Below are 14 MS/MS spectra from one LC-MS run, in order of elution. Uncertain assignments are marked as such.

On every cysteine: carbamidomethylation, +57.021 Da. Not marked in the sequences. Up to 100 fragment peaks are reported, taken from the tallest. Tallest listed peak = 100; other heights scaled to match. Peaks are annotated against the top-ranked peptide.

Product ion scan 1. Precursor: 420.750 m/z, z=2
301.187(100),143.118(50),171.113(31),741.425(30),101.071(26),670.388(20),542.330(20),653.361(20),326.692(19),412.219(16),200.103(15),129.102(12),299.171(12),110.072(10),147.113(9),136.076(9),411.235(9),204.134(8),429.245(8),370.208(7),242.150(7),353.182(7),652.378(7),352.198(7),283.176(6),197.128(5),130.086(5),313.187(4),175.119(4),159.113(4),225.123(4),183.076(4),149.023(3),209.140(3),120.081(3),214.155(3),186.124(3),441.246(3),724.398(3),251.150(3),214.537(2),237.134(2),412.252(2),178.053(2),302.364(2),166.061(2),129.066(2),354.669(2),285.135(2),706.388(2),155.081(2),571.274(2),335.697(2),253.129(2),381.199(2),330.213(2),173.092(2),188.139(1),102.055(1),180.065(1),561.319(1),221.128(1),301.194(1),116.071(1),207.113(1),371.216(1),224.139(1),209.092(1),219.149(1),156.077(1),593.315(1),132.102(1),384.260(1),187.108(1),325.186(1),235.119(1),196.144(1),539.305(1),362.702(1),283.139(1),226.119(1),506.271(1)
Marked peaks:
147.11: y1 +K
204.13: y2 +G
301.19: y3 +P
429.25: y4 +Q
542.33: y5 +I
670.39: y6 +Q
335.70: y6^2
741.43: y7 +A
371.22: y7^2
171.11: b2 +VA
299.17: b3 +Q
412.25: b4 +I
129.10: y1-H2O
130.09: y1-NH3
186.12: y2-H2O
187.11: y2-NH3
283.18: y3-H2O
411.24: y4-H2O
412.22: y4-NH3
653.36: y6-NH3
724.40: y7-NH3
362.70: y7-NH3^2
143.12: a2
384.26: a4
155.08: internal-PG
200.10: internal-AQ
214.16: internal-QI-CO
226.12: internal-QP
242.15: internal-QI
283.14: internal-QPG
313.19: internal-AQI
370.21: internal-QIQ
441.25: internal-AQIQ
101.07: imm(Q)
Hits:
* VAQIQPGK (99%)

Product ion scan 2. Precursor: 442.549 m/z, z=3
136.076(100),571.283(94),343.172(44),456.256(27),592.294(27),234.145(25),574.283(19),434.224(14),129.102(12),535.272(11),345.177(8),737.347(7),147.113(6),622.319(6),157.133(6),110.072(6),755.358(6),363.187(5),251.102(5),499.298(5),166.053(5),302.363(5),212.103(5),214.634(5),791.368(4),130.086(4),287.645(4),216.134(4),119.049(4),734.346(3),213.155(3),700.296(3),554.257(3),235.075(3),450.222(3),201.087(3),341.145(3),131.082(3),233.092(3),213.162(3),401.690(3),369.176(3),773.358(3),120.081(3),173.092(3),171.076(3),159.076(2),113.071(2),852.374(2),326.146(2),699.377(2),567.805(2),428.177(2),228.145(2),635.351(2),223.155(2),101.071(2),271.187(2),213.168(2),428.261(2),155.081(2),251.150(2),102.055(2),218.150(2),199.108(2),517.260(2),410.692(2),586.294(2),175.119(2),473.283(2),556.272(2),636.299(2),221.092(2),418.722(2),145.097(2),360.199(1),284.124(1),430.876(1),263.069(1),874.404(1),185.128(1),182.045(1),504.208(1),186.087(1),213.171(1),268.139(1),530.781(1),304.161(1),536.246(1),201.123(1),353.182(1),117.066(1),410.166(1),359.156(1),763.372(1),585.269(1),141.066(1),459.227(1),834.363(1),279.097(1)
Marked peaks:
147.11: y1 +K
234.15: y2 +S
363.19: y3 +E
434.22: y4 +A
535.27: y5 +T
268.14: y5^2
592.29: y6 +G
755.36: y7 +Y
585.27: y11^2
228.15: b2 +RA
343.17: b3 +D
456.26: b4 +I
571.28: b5 +D
734.35: b6 +Y
791.37: b7 +G
129.10: y1-H2O
130.09: y1-NH3
216.13: y2-H2O
345.18: y3-H2O
173.09: y3-H2O^2
517.26: y5-H2O
574.28: y6-H2O
287.65: y6-H2O^2
737.35: y7-H2O
369.18: y7-H2O^2
852.37: y8-H2O
326.15: b3-NH3
554.26: b5-NH3
773.36: b7-H2O
874.40: b8-H2O
428.26: a4
763.37: a7
131.08: internal-GT-CO
141.07: internal-GT-H2O
159.08: internal-GT
201.09: internal-AE
221.09: internal-YG
251.10: internal-DY-CO
279.10: internal-DY
359.16: internal-GTAE
102.06: imm(E)
136.08: imm(Y)
Hits:
* RADIDYGTAESK (99%)

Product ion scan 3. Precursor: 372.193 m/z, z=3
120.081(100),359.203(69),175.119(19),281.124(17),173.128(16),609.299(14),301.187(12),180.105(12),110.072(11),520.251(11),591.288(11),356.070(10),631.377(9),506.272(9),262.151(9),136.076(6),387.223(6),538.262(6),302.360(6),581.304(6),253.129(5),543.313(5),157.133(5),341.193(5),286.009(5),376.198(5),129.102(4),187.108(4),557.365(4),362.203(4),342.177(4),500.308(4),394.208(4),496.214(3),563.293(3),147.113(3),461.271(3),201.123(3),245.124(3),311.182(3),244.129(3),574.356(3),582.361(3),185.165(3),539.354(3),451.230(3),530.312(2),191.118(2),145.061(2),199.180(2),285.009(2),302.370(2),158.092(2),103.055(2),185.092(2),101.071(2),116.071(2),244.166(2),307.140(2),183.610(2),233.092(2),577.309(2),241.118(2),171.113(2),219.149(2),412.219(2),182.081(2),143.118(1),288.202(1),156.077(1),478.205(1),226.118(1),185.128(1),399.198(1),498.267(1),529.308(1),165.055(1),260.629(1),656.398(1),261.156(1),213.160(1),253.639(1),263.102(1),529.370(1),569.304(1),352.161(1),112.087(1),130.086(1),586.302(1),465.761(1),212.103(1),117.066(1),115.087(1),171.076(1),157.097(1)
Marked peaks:
175.12: y1 +R
262.15: y2 +S
359.20: y3 +P
180.11: y3^2
506.27: y4 +F
253.64: y4^2
577.31: y5 +A
281.12: b2 +HE[Methyl]
394.21: b3 +I
451.23: b4 +G
226.12: b4^2
538.26: b5 +S
609.30: b6 +A
158.09: y1-NH3
245.12: y2-NH3
341.19: y3-H2O
342.18: y3-NH3
376.20: b3-H2O
520.25: b5-H2O
260.63: b5-H2O^2
591.29: b6-H2O
253.13: a2
581.30: a6
117.07: internal-GS-CO
143.12: internal-IG-CO
145.06: internal-GS
157.10: internal-PS-CO
171.11: internal-IG
185.09: internal-PS
110.07: imm(H)
112.09: imm(R-NH3)
120.08: imm(F)
Hits:
* HE[Methyl]IGSAFPSR (90%)

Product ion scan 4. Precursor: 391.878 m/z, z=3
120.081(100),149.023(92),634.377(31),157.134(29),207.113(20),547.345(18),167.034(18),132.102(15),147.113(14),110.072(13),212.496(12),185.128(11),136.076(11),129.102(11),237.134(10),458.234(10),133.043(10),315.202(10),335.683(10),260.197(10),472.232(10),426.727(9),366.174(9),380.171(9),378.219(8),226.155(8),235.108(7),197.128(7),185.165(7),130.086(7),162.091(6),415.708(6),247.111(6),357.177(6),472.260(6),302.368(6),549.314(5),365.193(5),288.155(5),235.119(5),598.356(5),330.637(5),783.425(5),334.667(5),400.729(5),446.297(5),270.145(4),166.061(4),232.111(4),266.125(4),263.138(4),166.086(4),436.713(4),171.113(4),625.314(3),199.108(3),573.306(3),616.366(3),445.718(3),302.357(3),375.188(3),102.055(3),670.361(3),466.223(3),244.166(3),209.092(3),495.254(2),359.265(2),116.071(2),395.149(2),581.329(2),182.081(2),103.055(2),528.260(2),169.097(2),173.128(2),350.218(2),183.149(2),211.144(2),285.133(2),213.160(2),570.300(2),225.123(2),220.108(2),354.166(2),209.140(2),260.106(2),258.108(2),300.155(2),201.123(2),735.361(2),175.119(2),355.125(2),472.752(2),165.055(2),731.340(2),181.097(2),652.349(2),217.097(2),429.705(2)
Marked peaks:
132.10: y1 +L
528.26: y4 +HCV
625.31: y5 +P
445.72: y7^2 +HQ
495.25: y8^2 +V
185.13: b2 +AL
549.31: b5 +VHQ
783.43: b7 +PH
472.23: b8^2 +C
213.16: y2-H2O
157.13: a2
110.07: imm(H)
133.04: imm(C(cam))
Hits:
* ALVHQPHCVL (90%)

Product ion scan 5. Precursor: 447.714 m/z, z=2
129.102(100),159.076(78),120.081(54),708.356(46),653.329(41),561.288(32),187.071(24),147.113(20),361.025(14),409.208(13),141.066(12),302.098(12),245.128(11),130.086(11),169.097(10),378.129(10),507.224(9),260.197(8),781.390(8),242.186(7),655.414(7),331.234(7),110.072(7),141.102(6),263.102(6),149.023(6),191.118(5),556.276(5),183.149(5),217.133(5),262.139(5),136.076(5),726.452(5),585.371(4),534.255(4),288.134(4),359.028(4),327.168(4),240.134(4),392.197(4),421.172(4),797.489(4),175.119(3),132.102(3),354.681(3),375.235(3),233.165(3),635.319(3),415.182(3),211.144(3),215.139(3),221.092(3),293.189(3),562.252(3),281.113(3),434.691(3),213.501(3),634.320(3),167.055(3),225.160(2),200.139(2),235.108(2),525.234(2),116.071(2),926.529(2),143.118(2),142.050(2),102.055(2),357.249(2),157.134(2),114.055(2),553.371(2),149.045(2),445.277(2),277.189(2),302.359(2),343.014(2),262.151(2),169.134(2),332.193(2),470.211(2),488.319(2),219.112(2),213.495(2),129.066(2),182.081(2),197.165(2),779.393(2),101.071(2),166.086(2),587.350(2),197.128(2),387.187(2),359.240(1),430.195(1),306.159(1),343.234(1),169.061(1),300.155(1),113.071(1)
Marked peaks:
147.11: y1 +K
260.20: y2 +I
331.23: y3 +A
561.29: y5 +DD
708.36: y6 +F
354.68: y6^2
779.39: y7 +A
187.07: b2 +DA
129.10: y1-H2O
130.09: y1-NH3
242.19: y2-H2O
169.06: b2-H2O
159.08: a2
300.16: internal-DAI
302.10: internal-DDA
378.13: internal-FDD
415.18: internal-DDAI
120.08: imm(F)
Hits:
* DAFDDAIK (99%)

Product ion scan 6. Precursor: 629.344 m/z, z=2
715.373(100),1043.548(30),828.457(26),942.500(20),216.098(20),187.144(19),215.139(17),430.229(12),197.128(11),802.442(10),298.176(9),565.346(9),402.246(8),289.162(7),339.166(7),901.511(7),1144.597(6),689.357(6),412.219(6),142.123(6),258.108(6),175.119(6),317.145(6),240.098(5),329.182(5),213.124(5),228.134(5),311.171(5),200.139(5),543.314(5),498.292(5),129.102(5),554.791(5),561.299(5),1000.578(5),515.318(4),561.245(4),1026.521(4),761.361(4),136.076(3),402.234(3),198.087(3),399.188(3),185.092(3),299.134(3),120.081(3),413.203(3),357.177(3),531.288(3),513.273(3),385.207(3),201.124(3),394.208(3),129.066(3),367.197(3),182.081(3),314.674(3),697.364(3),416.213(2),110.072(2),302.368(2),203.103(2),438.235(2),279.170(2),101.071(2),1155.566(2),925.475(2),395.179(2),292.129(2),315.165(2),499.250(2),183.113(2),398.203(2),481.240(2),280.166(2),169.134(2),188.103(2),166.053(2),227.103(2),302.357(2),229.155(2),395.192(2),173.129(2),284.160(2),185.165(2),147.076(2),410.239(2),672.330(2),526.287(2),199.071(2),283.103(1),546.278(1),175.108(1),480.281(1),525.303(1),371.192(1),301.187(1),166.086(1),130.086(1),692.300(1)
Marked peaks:
175.12: y1 +R
289.16: y3 +GG
402.25: y4 +I
531.29: y5 +E
314.67: y6^2 +P
715.37: y7 +S
828.46: y8 +I
942.50: y9 +N
1043.55: y10 +T
1144.60: y11 +T
215.14: b2 +IT
430.23: b4 +TN
543.31: b5 +I
513.27: y5-H2O
697.36: y7-H2O
925.48: y9-NH3
1026.52: y10-NH3
197.13: b2-H2O
298.18: b3-H2O
412.22: b4-H2O
413.20: b4-NH3
525.30: b5-H2O
526.29: b5-NH3
187.14: a2
402.23: a4
515.32: a5
173.13: internal-IS-CO
175.11: internal-TT-CO
183.11: internal-IS-H2O
185.09: internal-SP
188.10: internal-TN-CO
198.09: internal-TN-H2O
200.14: internal-NI-CO
201.12: internal-IS
203.10: internal-TT
216.10: internal-TN
227.10: internal-PE
228.13: internal-NI
299.13: internal-TTN-H2O
311.17: internal-TNI-H2O
315.17: internal-NIS
317.15: internal-TTN
329.18: internal-TNI
357.18: internal-EIGG
416.21: internal-TNIS
Hits:
* ITTNISPEIGGR (99%)

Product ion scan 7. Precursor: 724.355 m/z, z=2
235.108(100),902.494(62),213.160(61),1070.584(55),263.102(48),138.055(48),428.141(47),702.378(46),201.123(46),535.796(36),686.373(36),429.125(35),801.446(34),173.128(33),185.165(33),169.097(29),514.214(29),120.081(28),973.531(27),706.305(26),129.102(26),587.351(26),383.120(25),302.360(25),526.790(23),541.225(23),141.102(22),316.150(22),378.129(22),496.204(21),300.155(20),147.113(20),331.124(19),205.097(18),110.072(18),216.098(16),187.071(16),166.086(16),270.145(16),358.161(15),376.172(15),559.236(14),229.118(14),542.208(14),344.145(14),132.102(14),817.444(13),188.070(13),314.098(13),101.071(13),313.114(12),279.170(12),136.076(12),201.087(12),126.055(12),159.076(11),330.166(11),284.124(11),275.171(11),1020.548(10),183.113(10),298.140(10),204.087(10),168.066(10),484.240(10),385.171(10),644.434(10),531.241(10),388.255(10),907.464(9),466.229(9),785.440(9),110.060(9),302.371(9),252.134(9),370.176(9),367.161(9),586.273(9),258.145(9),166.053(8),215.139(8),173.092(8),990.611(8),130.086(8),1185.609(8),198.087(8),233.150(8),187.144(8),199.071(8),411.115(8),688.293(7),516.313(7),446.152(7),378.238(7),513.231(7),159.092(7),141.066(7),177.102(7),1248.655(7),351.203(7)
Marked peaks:
147.11: y1 +K
275.17: y2 +Q
388.26: y3 +L
516.31: y4 +Q
587.35: y5 +A
702.38: y6 +D
801.45: y7 +V
902.49: y8 +T
973.53: y9 +A
1070.58: y10 +P
535.80: y10^2
1185.61: y11 +D
263.10: b2 +DF
378.13: b3 +D
129.10: y1-H2O
130.09: y1-NH3
258.15: y2-NH3
526.79: y10-H2O^2
235.11: a2
252.13: internal-PAT-H2O
270.15: internal-PAT
284.12: internal-DPA
298.14: internal-TVD-H2O
316.15: internal-TVD
385.17: internal-DPAT
484.24: internal-PATVD
101.07: imm(Q)
120.08: imm(F)
Hits:
* DFDPATVDAQLQK (99%)

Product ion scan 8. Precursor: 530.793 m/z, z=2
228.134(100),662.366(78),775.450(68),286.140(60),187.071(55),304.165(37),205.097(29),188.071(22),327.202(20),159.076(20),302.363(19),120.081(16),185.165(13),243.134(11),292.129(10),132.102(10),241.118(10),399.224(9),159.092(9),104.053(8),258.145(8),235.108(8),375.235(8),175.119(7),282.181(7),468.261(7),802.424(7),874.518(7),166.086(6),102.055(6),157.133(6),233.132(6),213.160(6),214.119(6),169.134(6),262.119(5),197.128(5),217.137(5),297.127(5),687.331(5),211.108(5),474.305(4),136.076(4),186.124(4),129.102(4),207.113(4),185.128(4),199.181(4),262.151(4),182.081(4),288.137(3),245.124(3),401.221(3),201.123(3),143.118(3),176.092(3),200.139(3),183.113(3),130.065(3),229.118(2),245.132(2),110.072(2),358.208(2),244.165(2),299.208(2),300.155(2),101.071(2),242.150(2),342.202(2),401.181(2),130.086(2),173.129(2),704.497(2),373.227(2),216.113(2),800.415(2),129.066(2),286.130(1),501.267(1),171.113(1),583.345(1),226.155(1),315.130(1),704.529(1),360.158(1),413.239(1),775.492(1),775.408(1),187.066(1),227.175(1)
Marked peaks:
175.12: y1 +R
262.15: y2 +S
375.24: y3 +I
474.31: y4 +V
662.37: y6 +MG
775.45: y7 +I
874.52: y8 +V
187.07: b2 +DA
286.14: b3 +V
399.22: b4 +I
245.12: y2-NH3
358.21: y3-NH3
159.08: a2
258.15: a3
143.12: internal-AV-CO
171.11: internal-AV
173.13: internal-IS-CO
183.11: internal-IS-H2O
185.17: internal-VI-CO
201.12: internal-IS
213.16: internal-VI
217.14: internal-IM-CO
245.13: internal-IM
288.14: internal-MGV
401.22: internal-VIMG
104.05: imm(M)
Hits:
* DAVIMGVISR (99%)

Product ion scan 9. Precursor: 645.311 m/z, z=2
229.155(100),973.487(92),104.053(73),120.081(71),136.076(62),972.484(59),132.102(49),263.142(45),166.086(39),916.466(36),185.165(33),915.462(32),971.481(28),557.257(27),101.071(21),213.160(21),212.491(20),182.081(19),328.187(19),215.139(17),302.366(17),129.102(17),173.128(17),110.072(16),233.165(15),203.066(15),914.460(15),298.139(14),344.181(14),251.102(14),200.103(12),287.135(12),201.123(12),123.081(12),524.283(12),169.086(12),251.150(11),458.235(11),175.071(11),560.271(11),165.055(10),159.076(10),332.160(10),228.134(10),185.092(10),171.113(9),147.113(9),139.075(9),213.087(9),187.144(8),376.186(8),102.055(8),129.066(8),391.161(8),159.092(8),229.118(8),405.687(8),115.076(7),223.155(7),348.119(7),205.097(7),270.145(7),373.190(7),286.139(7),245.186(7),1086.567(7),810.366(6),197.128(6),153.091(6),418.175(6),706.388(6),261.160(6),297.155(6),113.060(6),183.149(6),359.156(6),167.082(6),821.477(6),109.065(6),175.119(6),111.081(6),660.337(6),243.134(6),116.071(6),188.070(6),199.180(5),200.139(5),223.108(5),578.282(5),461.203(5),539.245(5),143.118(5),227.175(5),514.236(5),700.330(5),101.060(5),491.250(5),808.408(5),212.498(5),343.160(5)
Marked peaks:
132.10: y1 +L
263.14: y2 +M
213.16: b2 +VL
328.19: b3 +D
491.25: b4 +Y
578.28: b5 +S
373.19: y3-H2O
560.27: b5-H2O
810.37: b7-H2O
185.17: a2
287.14: internal-SAQ
418.18: internal-SAQM
101.07: imm(Q)
104.05: imm(M)
136.08: imm(Y)
Hits:
* VLDYSYSAQML (85%)

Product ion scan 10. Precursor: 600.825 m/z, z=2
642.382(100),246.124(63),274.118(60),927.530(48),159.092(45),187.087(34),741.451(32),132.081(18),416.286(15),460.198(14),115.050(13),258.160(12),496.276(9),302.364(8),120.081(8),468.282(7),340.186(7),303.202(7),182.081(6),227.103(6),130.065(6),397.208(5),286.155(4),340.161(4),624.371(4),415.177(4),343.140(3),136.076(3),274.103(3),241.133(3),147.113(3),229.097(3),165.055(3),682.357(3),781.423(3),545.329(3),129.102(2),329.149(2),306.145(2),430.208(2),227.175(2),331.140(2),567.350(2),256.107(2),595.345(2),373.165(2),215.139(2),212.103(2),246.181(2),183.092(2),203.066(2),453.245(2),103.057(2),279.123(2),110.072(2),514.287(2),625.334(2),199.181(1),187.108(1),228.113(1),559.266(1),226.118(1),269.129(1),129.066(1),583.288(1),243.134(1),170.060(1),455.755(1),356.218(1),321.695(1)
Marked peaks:
147.11: y1 +K
246.18: y2 +V
303.20: y3 +G
416.29: y4 +L
545.33: y5 +E
642.38: y6 +P
321.70: y6^2
741.45: y7 +V
927.53: y8 +W
274.12: b2 +SW
460.20: b3 +W
559.27: b4 +V
129.10: y1-H2O
624.37: y6-H2O
455.76: y8-NH3^2
256.11: b2-H2O
246.12: a2
215.14: internal-EL-CO
227.10: internal-PE
243.13: internal-EL
258.16: internal-WV-CO
286.16: internal-WV
340.19: internal-PEL
373.17: internal-WW
397.21: internal-PELG
496.28: internal-PELGV
159.09: imm(W)
Hits:
* SWWVPELGVK (99%)

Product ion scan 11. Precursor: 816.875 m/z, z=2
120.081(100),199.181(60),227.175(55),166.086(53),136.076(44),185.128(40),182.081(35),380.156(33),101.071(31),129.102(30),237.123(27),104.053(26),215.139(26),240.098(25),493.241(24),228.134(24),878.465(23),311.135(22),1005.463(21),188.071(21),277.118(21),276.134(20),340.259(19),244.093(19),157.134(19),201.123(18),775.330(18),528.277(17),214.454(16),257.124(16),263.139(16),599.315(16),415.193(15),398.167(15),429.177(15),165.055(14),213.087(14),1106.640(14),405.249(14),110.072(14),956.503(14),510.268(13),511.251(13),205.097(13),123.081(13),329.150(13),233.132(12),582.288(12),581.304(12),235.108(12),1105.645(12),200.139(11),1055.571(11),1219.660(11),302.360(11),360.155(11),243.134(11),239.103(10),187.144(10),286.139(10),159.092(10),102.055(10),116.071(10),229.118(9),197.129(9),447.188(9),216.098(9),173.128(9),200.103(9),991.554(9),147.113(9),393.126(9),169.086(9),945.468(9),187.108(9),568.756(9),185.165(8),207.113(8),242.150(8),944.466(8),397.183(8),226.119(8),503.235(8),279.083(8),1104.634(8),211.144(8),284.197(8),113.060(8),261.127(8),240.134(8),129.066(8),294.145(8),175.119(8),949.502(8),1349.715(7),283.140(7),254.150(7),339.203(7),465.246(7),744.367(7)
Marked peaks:
166.09: y1 +F
237.12: y2 +A
257.12: b2 +QQ
415.19: b4 +AS
528.28: b5 +I
599.32: b6 +A
1005.46: b9 +YEN
240.10: b2-NH3
311.14: b3-NH3
397.18: b4-H2O
398.17: b4-NH3
510.27: b5-H2O
511.25: b5-NH3
581.30: b6-H2O
582.29: b6-NH3
744.37: b7-H2O
101.07: a1
393.13: internal-NMM[Oxidation]
102.06: imm(E)
104.05: imm(M)
120.08: imm(F)
136.08: imm(Y)
Hits:
* QQASIAYENMM[Oxidation]IAF (90%)
* QQASIAYENM[Oxidation]MIAF (5%)
Positional isomers that this scan does not fully resolve.

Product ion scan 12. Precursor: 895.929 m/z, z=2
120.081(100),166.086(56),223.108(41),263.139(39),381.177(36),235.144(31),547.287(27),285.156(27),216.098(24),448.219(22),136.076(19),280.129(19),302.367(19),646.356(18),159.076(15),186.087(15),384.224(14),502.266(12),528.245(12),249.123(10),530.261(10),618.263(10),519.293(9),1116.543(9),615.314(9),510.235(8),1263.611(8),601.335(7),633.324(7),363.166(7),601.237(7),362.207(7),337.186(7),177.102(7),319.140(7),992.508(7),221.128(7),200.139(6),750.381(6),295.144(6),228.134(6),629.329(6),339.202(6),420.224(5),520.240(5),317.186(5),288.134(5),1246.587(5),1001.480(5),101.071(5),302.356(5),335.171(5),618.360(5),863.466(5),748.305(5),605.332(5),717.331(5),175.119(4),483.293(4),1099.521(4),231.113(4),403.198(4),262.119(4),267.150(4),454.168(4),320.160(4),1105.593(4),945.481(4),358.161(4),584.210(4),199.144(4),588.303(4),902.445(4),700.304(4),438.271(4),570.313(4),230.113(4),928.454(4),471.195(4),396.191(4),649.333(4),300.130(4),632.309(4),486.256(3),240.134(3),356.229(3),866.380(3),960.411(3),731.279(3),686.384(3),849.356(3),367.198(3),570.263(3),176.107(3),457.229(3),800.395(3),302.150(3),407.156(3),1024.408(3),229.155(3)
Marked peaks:
166.09: y1 +F
223.11: y2 +G
280.13: y3 +G
381.18: y4 +T
528.25: y5 +F
263.14: b2 +YV
320.16: b3 +G
448.22: b4 +Q
547.29: b5 +V
646.36: b6 +V
945.48: b9 +GNQ
1116.54: b11 +GN
1263.61: b12 +F
262.12: y3-H2O
363.17: y4-H2O
510.24: y5-H2O
302.15: b3-H2O
530.26: b5-NH3
629.33: b6-NH3
800.40: b8-NH3
928.45: b9-NH3
1099.52: b11-NH3
1246.59: b12-NH3
235.14: a2
420.22: a4
519.29: a5
618.36: a6
159.08: internal-TG
186.09: internal-GQ
199.14: internal-VV
200.14: internal-QV-CO
216.10: internal-TGG
221.13: internal-FT-CO
228.13: internal-QV
231.11: internal-FT-H2O
249.12: internal-FT
267.15: internal-FF-CO
285.16: internal-VGQ
295.14: internal-FF
300.13: internal-GNQ
319.14: internal-GNF
384.22: internal-VGQV
396.19: internal-FFT
101.07: imm(Q)
120.08: imm(F)
136.08: imm(Y)
Hits:
* YVGQVVGNQGNFFTGGF (99%)

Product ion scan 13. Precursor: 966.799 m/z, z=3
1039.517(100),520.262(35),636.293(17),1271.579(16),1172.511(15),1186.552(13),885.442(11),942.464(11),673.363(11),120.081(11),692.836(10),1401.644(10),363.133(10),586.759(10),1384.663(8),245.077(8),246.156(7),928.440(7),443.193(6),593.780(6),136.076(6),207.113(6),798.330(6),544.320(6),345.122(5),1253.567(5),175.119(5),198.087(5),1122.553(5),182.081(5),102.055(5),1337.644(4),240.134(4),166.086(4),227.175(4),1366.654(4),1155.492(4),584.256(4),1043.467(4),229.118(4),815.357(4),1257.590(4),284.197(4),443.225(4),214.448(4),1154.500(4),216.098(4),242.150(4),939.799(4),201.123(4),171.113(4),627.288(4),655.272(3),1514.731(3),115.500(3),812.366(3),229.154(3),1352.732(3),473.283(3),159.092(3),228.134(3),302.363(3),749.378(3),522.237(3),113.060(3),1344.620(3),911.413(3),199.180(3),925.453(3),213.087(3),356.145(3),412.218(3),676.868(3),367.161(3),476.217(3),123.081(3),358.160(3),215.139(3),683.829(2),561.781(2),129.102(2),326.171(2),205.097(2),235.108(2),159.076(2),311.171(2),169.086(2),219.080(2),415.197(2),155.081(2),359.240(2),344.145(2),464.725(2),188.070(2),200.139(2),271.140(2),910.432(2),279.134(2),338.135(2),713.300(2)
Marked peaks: none made
Hits: unidentified

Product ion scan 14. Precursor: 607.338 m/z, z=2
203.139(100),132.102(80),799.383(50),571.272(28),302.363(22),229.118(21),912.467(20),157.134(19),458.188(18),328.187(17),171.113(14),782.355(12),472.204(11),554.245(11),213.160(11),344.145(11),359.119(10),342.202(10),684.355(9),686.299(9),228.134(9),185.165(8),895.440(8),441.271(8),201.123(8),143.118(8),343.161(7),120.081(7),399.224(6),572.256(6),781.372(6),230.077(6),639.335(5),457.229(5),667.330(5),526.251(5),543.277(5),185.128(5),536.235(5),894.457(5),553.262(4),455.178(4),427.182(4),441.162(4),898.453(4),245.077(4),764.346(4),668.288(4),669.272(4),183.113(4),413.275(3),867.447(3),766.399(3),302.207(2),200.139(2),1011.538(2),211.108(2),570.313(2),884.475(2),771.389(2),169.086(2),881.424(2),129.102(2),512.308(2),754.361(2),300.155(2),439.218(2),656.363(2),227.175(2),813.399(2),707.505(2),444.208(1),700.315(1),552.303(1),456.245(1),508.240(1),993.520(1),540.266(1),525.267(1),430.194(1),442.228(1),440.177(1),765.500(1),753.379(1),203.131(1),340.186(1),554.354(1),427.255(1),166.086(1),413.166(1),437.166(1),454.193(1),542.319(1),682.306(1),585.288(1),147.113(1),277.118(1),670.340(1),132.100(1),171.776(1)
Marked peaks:
132.10: y1 +L
203.14: y2 +A
302.21: y3 +V
228.13: b2 +LN
343.16: b3 +D
472.20: b4 +E
571.27: b5 +V
684.36: b6 +I
799.38: b7 +D
912.47: b8 +L
1011.54: b9 +V
185.13: y2-H2O
512.31: y5-H2O
211.11: b2-NH3
454.19: b4-H2O
455.18: b4-NH3
553.26: b5-H2O
554.25: b5-NH3
667.33: b6-NH3
781.37: b7-H2O
782.36: b7-NH3
894.46: b8-H2O
895.44: b8-NH3
993.52: b9-H2O
200.14: a2
444.21: a4
543.28: a5
656.36: a6
771.39: a7
884.48: a8
143.12: internal-VA-CO
171.11: internal-VA
185.17: internal-VI-CO
201.12: internal-EV-CO
213.16: internal-VI
229.12: internal-EV
230.08: internal-ND
245.08: internal-DE
328.19: internal-VID
342.20: internal-EVI
344.15: internal-DEV
359.12: internal-NDE
399.22: internal-DLVA
441.27: internal-VIDL
457.23: internal-DEVI
458.19: internal-NDEV
Hits:
* LNDEVIDLVAL (99%)

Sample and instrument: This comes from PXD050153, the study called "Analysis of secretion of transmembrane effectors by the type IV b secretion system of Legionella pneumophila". Species of origin: Legionella pneumophila. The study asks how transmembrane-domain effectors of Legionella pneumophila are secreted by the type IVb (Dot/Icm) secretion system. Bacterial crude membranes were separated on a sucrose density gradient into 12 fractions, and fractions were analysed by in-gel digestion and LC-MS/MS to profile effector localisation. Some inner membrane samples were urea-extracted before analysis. Protease: trypsin. Recorded with HCD fragmentation (instrument: Q Exactive).